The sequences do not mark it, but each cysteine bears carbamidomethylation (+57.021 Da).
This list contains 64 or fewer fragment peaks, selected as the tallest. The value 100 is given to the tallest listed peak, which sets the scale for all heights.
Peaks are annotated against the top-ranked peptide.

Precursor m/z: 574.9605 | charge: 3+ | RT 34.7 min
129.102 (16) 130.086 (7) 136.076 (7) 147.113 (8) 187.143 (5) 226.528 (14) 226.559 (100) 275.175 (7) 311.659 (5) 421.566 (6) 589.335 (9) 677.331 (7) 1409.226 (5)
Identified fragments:
- 129.102: y1-H2O+
- 589.335: y5+
- 147.113: y1+
- 275.175: y2+
- 677.331: b6+
- 130.086: y1-NH3+
- 136.076: imm Y
Peptide matches: {"KAYQDAENTLNSIQK": "90%"}
PTMs: none | Theoretical neutral mass: 1721.8584 Da | Precursor mass error: +0.7 ppm | Bond coverage: 4 of 14 | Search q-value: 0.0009 | Protein match: Glucosidase 2 subunit beta (FOMPIDRAFT_1142619, S8EF42) | Order taken from the database: K1-A6, E7-L10, N11-I13

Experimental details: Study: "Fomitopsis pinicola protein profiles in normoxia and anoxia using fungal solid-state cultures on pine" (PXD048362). This one is from Fomitopsis pinicola. Proteins were proteolysed with trypsin. Instrument: Orbitrap Exploris 480.